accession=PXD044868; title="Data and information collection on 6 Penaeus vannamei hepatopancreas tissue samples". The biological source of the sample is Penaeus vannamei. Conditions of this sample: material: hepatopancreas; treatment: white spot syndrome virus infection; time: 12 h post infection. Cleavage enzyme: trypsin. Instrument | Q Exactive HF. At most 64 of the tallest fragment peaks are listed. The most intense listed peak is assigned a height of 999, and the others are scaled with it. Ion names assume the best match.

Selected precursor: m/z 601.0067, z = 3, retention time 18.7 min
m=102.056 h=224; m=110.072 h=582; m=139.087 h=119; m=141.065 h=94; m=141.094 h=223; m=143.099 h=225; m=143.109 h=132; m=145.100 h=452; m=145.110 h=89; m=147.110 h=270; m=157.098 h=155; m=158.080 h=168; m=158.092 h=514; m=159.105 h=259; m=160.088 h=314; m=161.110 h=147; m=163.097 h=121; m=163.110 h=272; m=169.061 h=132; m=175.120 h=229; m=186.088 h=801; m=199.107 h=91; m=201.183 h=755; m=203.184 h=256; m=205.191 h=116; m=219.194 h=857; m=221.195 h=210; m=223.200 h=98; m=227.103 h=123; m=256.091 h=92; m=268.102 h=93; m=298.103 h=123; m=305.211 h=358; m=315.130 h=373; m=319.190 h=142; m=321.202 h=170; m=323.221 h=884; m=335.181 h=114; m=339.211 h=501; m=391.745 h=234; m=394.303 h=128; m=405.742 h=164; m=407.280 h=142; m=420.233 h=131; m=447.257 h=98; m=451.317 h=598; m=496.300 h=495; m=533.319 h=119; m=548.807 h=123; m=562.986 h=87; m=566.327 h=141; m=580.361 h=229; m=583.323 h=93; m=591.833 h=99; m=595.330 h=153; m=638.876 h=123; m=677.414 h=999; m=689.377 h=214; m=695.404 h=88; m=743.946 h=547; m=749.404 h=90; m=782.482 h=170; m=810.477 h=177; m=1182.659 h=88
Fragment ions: 451.317 = y1 +K(+304.21), 580.361 = y2 +E, 677.414 = y3 +P, 339.211 = y3²⁺, 583.323 = y8-NH3²⁺, 595.330 = p-NH3³⁺, 102.056 = imm. E, 110.072 = imm. H, 305.211 = intact tag
Candidate: (+304.21)-NAEPISAHPEK(+304.21), probability 0.90
Formula: C65[13C]14H129N21[15N]2O24
Error: -0.5 ppm
Protein's organism: Penaeus vannamei
Observed mass: 1799.998 Da
Order taken from the database: N1-H8